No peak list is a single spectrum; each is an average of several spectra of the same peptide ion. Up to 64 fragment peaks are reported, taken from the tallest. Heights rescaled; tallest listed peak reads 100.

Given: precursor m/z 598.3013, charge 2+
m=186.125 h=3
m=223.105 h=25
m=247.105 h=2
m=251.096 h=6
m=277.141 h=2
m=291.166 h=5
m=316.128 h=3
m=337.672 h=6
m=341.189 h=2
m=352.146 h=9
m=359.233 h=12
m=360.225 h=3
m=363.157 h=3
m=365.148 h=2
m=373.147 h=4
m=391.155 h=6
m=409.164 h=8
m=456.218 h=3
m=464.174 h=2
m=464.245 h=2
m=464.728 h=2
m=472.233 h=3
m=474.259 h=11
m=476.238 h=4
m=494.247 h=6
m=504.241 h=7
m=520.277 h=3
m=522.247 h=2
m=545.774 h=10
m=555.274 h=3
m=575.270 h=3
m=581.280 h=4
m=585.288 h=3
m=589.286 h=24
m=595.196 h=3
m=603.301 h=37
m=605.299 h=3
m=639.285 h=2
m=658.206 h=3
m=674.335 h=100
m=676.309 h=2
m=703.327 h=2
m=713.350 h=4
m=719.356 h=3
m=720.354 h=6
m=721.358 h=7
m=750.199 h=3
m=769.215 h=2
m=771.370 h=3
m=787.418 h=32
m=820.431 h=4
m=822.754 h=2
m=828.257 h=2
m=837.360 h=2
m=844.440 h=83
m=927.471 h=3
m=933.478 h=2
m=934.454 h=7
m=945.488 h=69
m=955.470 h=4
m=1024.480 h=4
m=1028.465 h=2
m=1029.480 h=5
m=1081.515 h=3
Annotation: 359.233 [y(3) +LAR], 474.259 [y(4) +D], 603.301 [y(5) +E], 674.335 [y(6) +A], 337.672 [y(6)^2], 787.418 [y(7) +L], 844.440 [y(8) +G], 945.488 [y(9) +T], 251.096 [b(2) +SY], 352.146 [b(3) +T], 409.164 [b(4) +G], 522.247 [b(5) +L], 837.360 [b(8) +AED], 585.288 [y(5)-H2O], 927.471 [y(9)-H2O], 464.245 [y(9)-H2O^2], 464.728 [y(9)-NH3^2], 545.774 [y(10)-H2O^2], 391.155 [b(4)-H2O], 504.241 [b(5)-H2O], 575.270 [b(6)-H2O], 223.105 [a(2)], 494.247 [a(5)], 589.286 [prec-H2O^2]
Assignment: SYTGLAEDLAR
Confidence: near certain, 99%
Alternative assignments: none close
Stretches of unproven order: S1-Y2, L9-R11

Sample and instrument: This sample is of Zea mays origin. For these spectra the fragmentation method was CID.